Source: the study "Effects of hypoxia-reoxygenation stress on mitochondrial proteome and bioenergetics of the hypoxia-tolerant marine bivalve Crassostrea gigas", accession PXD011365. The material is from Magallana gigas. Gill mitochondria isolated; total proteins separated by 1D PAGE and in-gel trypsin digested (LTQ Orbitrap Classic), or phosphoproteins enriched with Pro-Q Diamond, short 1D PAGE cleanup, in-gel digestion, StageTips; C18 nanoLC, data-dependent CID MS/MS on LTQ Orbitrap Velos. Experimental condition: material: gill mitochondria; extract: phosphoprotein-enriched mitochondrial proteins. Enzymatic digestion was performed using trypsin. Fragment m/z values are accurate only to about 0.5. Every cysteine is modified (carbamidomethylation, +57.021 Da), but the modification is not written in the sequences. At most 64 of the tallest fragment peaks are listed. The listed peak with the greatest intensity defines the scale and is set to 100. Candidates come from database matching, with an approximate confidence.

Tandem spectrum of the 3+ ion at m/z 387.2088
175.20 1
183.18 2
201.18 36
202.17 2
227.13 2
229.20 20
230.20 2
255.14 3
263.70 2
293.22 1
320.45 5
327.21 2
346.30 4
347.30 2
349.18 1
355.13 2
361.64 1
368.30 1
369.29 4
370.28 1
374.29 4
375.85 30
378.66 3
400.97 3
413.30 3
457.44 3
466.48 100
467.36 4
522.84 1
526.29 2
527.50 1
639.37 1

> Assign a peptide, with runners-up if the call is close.
DLYEIITHR 98%

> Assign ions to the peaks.
413.30  y3
526.29  y4
320.45  y5++
466.48  y7++
229.20  b2
375.85  y6-H2O++
457.44  y7-H2O++
201.18  a2

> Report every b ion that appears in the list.
b2.

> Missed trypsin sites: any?
No.